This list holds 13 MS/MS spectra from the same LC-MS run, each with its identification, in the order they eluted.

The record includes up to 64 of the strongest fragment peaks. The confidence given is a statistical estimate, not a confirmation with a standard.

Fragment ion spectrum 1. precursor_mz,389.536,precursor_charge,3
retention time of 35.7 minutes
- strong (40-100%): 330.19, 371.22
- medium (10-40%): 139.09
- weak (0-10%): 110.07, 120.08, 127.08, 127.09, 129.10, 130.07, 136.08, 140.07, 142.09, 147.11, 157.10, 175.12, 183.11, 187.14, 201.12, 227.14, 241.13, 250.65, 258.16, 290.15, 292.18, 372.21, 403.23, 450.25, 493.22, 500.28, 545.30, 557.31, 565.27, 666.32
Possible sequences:
- NAHTSVGPLDR - highly likely
Calculated mass: 1165.5840 Da | Source protein: GDP-L-fucose synthase (epiA, P71791) | Position in protein: 2-12 | Species: Mycobacterium tuberculosis | Neutral mass: 1165.586 Da
Annotation: 110.07: Imm-H, 175.12: y1, 250.65: y4^2+, 290.15: y2, 372.21: y7^2+, 403.23: y3, 493.22: b5-H2O, 500.28: y4, 557.31: y5

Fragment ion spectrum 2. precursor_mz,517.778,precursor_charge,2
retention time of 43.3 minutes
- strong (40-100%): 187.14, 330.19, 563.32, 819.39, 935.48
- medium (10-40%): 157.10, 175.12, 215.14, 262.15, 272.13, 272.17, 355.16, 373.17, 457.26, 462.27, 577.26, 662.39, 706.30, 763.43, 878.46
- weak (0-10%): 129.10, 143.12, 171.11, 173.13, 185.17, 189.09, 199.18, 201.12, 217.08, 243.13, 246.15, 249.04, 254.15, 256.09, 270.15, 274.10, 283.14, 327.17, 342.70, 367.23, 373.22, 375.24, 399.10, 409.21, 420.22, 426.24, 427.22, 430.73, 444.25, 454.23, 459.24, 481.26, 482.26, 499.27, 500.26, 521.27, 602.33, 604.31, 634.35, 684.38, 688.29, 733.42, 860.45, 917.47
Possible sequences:
- VGDTVTSLSR - almost certain
Calculated mass: 1033.5404 Da | Source protein: Elongation factor 4 (lepA, P9WK97) | Position in protein: 317-326 | Species: Mycobacterium tuberculosis | Neutral mass: 1033.541 Da
Annotation: 129.10: a2, 157.10: b2, 173.13: int. TV-CO, 175.12: y1, 189.09: int. TS, 201.12: int. TV, 217.08: int. DT, 256.09: int. GDT-H2O, 262.15: y2, 272.13: b3, 274.10: int. GDT, 355.16: b4-H2O, 373.17: b4, 373.22: y7-H2O^2+, 375.24: y3, 430.73: y8-H2O^2+, 454.23: b5-H2O, 459.24: y9-H2O^2+, 462.27: y4, 563.32: y5, 662.39: y6, 763.43: y7, 860.45: b9, 878.46: y8, 917.47: y9-H2O, 935.48: y9

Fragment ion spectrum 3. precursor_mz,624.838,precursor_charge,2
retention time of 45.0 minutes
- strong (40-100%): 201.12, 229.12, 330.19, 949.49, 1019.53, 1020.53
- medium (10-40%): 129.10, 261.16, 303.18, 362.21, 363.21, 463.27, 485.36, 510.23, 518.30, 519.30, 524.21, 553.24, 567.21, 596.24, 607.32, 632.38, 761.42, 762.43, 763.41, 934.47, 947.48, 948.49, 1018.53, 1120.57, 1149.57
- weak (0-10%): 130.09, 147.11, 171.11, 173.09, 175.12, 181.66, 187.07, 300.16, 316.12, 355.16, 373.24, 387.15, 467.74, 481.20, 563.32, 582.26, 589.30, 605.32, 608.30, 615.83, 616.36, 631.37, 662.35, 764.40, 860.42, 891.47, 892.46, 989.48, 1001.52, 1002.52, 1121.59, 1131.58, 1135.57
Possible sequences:
- KSVTEVSEELK - highly likely
Calculated mass: 1247.6609 Da | Source protein: NAD(P) transhydrogenase subunit beta (pntB, P96834) | Position in protein: 463-473 | Species: Mycobacterium tuberculosis | Neutral mass: 1247.661 Da
Annotation: 129.10: y1-H2O, 130.09: y1-NH3, 147.11: y1, 467.74: y8^2+, 605.32: y5, 615.83: parent-H2O^2+, 860.42: b8, 934.47: y8, 989.48: b9, 1120.57: y10
Probably mixed in: VEAGEELGVTNK, charge 2, m/z 623.32; its peaks: 229.12: b2, 261.16: y2, 300.16: b3, 362.21: y3, 518.30: y5, 631.37: y6

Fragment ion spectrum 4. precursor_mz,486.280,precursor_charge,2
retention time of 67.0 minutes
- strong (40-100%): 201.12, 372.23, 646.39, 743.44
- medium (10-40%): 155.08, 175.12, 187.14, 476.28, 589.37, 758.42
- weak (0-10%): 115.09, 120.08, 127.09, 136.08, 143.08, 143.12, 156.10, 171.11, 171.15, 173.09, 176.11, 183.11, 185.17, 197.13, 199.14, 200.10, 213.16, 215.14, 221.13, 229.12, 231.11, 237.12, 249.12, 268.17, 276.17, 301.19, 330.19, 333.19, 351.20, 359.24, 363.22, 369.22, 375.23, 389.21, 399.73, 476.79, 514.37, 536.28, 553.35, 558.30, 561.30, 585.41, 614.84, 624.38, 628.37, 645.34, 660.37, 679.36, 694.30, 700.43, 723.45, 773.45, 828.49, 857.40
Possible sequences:
- DIPGLTVTR - almost certain
Calculated mass: 970.5447 Da | Source protein: Recombination protein RecR (recR, P9WHI3) | Position in protein: 165-173 | Species: Mycobacterium tuberculosis | Neutral mass: 970.545 Da
Annotation: 127.09: int. PG-CO, 143.12: int. GL-CO, 155.08: int. PG, 171.11: int. GL, 175.12: y1, 187.14: int. LT-CO, 197.13: int. LT-H2O, 201.12: a2, 215.14: int. LT, 229.12: b2, 268.17: int. IPG, 276.17: y2, 363.22: y7-H2O^2+, 372.23: y7^2+, 375.23: y3, 476.28: y4, 589.37: y5, 646.39: y6, 743.44: y7
Probably mixed in: AAGADALIIR, charge 2, m/z 485.79; its peaks: 143.08: b2, 200.10: b3, 514.37: y4, 585.41: y5, 700.43: y6, 828.49: y8

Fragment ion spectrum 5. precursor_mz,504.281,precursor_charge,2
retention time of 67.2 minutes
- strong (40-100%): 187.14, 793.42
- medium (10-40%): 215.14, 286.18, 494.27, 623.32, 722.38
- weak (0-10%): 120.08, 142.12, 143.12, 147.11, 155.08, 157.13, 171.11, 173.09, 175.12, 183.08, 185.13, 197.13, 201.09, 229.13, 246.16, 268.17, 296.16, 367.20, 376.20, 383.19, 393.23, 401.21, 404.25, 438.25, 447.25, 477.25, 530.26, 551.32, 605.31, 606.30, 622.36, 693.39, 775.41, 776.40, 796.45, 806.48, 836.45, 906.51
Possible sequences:
- TLAVETFAR - almost certain
Calculated mass: 1006.5447 Da | Source protein: Chaperone MoxR1 (moxR1, Q79FN7) | Position in protein: 85-93 | Species: Mycobacterium tuberculosis | Neutral mass: 1006.547 Da
Annotation: 120.08: Imm-F, 143.12: int. AV-CO, 157.13: int. LA-CO, 171.11: int. AV, 175.12: y1, 185.13: int. LA, 187.14: a2, 197.13: b2-H2O, 215.14: b2, 229.13: y2-NH3, 246.16: y2, 268.17: b3-H2O, 286.18: b3, 376.20: y3-NH3, 393.23: y3, 401.21: int. AVET, 477.25: y4-NH3, 494.27: y4, 605.31: y5-H2O, 623.32: y5, 722.38: y6, 775.41: y7-H2O, 776.40: y7-NH3, 793.42: y7, 906.51: y8

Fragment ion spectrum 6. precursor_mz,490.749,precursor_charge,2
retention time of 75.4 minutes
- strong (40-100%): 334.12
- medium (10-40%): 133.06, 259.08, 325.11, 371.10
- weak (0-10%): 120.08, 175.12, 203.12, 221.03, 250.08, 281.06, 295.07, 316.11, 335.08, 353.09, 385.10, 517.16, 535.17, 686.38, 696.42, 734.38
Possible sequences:
- M[+15.9949]VDLMISR - highly likely
Calculated mass: 979.4831 Da | Source protein: ATP-dependent Clp protease ATP-binding subunit ClpC1 (clpC1, P9WPC9) | Position in protein: 730-737 | Species: Mycobacterium tuberculosis | Neutral mass: 979.483 Da
Annotation: 175.12: y1, 734.38: y6

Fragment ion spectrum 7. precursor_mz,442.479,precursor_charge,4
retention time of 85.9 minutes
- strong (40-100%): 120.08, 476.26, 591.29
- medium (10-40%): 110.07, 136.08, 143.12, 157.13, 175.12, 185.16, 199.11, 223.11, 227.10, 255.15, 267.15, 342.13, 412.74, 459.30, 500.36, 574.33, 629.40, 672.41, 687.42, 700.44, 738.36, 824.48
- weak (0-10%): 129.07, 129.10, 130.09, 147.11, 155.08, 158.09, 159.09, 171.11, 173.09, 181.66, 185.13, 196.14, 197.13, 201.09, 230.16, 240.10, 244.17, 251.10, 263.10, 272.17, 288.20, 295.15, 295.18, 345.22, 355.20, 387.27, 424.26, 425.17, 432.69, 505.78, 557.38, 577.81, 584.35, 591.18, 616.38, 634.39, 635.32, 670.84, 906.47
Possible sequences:
- AVQQADGSWHIDGVKR - almost certain
Calculated mass: 1765.8860 Da | Source protein: Broad-specificity linear acyl-CoA dehydrogenase FadE5 (fadE5, O53666) | Position in protein: 180-195 | Species: Mycobacterium tuberculosis | Neutral mass: 1765.887 Da
Annotation: 110.07: Imm-H, 143.12: a2, 158.09: y1-NH3, 159.09: Imm-W, 171.11: b2, 175.12: y1, 230.16: y4^2+, 412.74: y7^2+, 459.30: y4, 505.78: y8^2+, 574.33: y5, 577.81: y10^2+, 635.32: y11^2+, 670.84: y12^2+, 687.42: y6, 824.48: y7

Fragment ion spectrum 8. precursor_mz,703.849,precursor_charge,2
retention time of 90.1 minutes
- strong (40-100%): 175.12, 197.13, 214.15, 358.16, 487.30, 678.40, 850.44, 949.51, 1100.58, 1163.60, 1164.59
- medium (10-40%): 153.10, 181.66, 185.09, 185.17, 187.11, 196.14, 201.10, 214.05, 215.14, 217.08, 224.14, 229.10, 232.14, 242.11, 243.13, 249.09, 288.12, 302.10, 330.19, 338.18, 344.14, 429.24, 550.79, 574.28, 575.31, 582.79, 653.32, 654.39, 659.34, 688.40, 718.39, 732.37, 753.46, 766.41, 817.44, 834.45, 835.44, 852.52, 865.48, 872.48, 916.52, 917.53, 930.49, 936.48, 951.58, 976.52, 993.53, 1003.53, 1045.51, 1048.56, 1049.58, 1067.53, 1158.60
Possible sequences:
- TM[+15.9949]IDIDDDLLAR - highly likely
Calculated mass: 1405.6759 Da | Source protein: Antitoxin VapB21 (vapB21, P9WJ43) | Position in protein: 17-28 | Species: Mycobacterium tuberculosis | Neutral mass: 1405.683 Da
Annotation: 175.12: y1, 185.09: b2-CH4SO, 249.09: b2, 653.32: y11^2+, 930.49: y8, 1045.51: y9, 1158.60: y10
Probably mixed in: DADIQVLSIDYR, charge 2, m/z 704.36; its peaks: 302.10: b3, 338.18: y2, 766.41: y6, 865.48: y7, 993.53: y8

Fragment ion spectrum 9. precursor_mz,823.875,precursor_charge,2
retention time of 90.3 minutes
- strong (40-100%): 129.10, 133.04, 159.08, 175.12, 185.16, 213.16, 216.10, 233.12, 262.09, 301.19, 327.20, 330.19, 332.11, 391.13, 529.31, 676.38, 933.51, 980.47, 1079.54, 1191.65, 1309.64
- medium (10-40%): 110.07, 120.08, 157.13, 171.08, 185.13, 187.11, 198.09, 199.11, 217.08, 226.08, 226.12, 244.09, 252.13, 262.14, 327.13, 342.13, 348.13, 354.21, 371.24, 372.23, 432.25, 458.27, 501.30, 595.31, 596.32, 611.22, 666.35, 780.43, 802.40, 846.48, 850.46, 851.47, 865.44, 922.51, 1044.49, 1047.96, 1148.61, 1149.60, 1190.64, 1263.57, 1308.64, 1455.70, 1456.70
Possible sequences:
- M[+15.9949]NELVDTTEM[+15.9949]YLR - highly likely
Calculated mass: 1645.7328 Da | Source protein: Iron-dependent repressor IdeR (ideR, P9WMH1) | Position in protein: 1-13 | Species: Mycobacterium tuberculosis | Neutral mass: 1645.735 Da
Annotation: 175.12: y1, 198.09: b2-CH4SO, 262.09: b2, 327.13: b3-CH4SO, 391.13: b3, 865.44: y7-CH4SO, 980.47: y8-CH4SO, 1044.49: y8, 1079.54: y9-CH4SO
Probably mixed in: TGGC[+57.0215]PEDC[+57.0215]HFC[+57.0215]SQSGLFASPVR, charge 3, m/z 823.68; its peaks: 159.08: b2, 216.10: b3, 371.24: y3, 458.27: y4, 529.31: y5, 676.38: y6, 846.48: y8, 933.51: y9, 1148.61: y11, 1308.64: y12, 1455.70: y13

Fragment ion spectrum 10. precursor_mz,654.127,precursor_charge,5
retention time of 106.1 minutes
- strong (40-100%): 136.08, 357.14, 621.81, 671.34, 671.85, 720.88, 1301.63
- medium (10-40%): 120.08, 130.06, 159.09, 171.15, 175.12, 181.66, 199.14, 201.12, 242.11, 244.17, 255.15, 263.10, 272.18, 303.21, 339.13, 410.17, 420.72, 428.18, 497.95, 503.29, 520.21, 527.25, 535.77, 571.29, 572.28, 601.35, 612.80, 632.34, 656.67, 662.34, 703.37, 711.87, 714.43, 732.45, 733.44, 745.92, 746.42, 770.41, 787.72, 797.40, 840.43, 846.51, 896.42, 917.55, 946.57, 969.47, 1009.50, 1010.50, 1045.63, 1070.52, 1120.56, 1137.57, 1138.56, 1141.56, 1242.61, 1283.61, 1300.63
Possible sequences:
- WLVNGHETTVYPGSDAVVVTATEHAEAEKR - almost certain
Calculated mass: 3265.6004 Da | Source protein: Uncharacterized protein Rv2302 (Rv2302, P9WLD5) | Position in protein: 41-70 | Species: Mycobacterium tuberculosis | Neutral mass: 3265.599 Da
Annotation: 136.08: Imm-Y, 159.09: Imm-W, 171.15: int. VV-CO, 175.12: y1, 199.14: int. VV, 201.12: int. TV, 242.11: int. PGS, 272.18: a2, 303.21: y2, 357.14: int. PGSD, 420.72: y7^2+, 428.18: int. PGSDA, 503.29: y4, 527.25: y9-NH3^2+, 535.77: y9^2+, 571.29: y10^2+, 612.80: y11-H2O^2+, 621.81: y11^2+, 632.34: y5, 662.34: y12-H2O^2+, 671.34: y12^2+, 671.85: y12^2+ iso1, 703.37: y6, 711.87: y13-H2O^2+, 720.88: y13^2+, 770.41: y14^2+, 840.43: y7, 969.47: y8, 1070.52: y9, 1120.56: b10-NH3, 1137.57: b10, 1141.56: y10, 1242.61: y11, 1283.61: b11-NH3, 1300.63: b11, 1301.63: b11 iso1

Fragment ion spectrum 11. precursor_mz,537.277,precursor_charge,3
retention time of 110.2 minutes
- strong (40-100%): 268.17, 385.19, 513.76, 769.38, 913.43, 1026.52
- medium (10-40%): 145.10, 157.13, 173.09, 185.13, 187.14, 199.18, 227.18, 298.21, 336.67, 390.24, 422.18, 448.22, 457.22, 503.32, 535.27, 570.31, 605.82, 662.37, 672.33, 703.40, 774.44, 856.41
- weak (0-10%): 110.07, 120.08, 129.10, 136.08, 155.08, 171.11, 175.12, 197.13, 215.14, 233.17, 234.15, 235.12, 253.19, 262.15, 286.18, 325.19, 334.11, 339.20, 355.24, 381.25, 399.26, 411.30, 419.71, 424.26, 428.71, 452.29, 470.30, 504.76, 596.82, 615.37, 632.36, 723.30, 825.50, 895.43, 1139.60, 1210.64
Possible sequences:
- FLSMDEIAAEIGVSK - highly likely
Calculated mass: 1608.8069 Da | Source protein: Uncharacterized HTH-type transcriptional regulator Rv0472c (Rv0472c, P9WMD9) | Position in protein: 44-58 | Species: Mycobacterium tuberculosis | Neutral mass: 1608.809 Da
Annotation: 120.08: Imm-F, 129.10: y1-H2O, 233.17: a2, 234.15: y2, 390.24: y4, 503.32: y5, 632.36: y6, 703.40: y7, 723.30: b6, 774.44: y8
Probably mixed in: ATLLALLGSPHLC[+57.0215]SR, charge 3, m/z 536.97; its peaks: 173.09: b2, 175.12: y1, 262.15: y2, 286.18: b3, 399.26: b4, 422.18: y3, 470.30: b5, 535.27: y4, 672.33: y5, 769.38: y6, 856.41: y7, 913.43: y8, 1026.52: y9, 1139.60: y10, 1210.64: y11

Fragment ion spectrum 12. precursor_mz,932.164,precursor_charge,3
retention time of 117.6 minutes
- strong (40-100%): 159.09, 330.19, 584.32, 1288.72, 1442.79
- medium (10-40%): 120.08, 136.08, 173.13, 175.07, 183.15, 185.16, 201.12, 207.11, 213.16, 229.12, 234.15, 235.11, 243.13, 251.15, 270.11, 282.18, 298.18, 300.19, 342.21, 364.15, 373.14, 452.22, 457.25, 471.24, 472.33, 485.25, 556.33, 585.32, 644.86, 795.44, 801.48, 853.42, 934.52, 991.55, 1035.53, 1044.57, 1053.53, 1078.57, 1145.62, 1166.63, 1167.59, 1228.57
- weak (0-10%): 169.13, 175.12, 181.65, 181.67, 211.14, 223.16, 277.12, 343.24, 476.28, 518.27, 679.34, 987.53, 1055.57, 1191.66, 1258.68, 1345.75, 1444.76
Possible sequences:
- HIAYVPGDVTLWPSLTGGETIDLLAR - almost certain
Calculated mass: 2793.4701 Da | Source protein: Multidrug efflux system ATP-binding protein Rv1218c (Rv1218c, O86311) | Position in protein: 83-108 | Species: Mycobacterium tuberculosis | Neutral mass: 2793.470 Da
Annotation: 136.08: Imm-Y, 159.09: Imm-W, 175.12: y1, 223.16: a2, 251.15: b2, 270.11: int. PGD, 298.18: int. PSL, 342.21: y6-NH3^2+, 457.25: y8-NH3^2+, 472.33: y4, 485.25: b4, 518.27: b10-H2O^2+, 584.32: b5, 801.48: y7, 853.42: b8, 987.53: y9, 1035.53: b10-H2O, 1044.57: y10, 1053.53: b10, 1145.62: y11, 1166.63: b11, 1258.68: y12, 1345.75: y13, 1442.79: y14
Probably mixed in: IVSFEPLSGPFTILESK, charge 2, m/z 932.51; its peaks: 213.16: b2, 234.15: y2, 300.19: b3, 476.28: y4, 934.52: y8, 991.55: y9, 1078.57: y10, 1191.66: y11, 1288.72: y12

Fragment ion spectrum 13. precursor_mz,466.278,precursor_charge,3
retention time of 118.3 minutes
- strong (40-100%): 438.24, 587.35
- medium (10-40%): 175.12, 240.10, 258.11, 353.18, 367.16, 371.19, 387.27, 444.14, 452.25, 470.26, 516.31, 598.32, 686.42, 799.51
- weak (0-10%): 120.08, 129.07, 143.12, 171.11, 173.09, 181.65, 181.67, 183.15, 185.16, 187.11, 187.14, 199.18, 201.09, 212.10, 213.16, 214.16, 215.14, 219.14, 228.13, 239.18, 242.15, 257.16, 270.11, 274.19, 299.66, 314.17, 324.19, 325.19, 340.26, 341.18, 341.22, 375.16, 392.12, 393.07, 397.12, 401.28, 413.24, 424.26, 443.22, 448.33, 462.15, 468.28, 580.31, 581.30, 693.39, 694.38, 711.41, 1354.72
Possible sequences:
- EQIVQLVAELVR - almost certain
Calculated mass: 1395.8086 Da | Source protein: Possible transcriptional regulatory protein (Probably TetR-family) (Rv0238, O53661) | Position in protein: 129-140 | Species: Mycobacterium tuberculosis | Neutral mass: 1395.812 Da
Annotation: 143.12: int. VA-CO, 171.11: int. VA, 173.09: int. AE-CO, 175.12: y1, 185.16: int. IV-CO, 201.09: int. AE, 213.16: int. IV, 214.16: int. QI-CO, 228.13: int. VQ, 240.10: b2-H2O, 242.15: int. QI, 257.16: y2-NH3, 258.11: b2, 274.19: y2, 314.17: int. AEL, 341.22: int. QIV, 353.18: b3-H2O, 371.19: b3, 387.27: y3, 413.24: int. LVAE, 452.25: b4-H2O, 470.26: b4, 516.31: y4, 580.31: b5-H2O, 587.35: y5, 598.32: b5, 686.42: y6, 693.39: b6-H2O, 694.38: b6-NH3, 711.41: b6, 799.51: y7

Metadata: The sample was taken from Mycobacterium tuberculosis H37Rv. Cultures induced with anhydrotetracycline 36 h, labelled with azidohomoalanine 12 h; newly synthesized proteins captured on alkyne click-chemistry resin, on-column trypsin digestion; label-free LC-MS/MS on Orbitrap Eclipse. The enzyme used for digestion was trypsin. Measurements were performed with Orbitrap Eclipse as the instrument.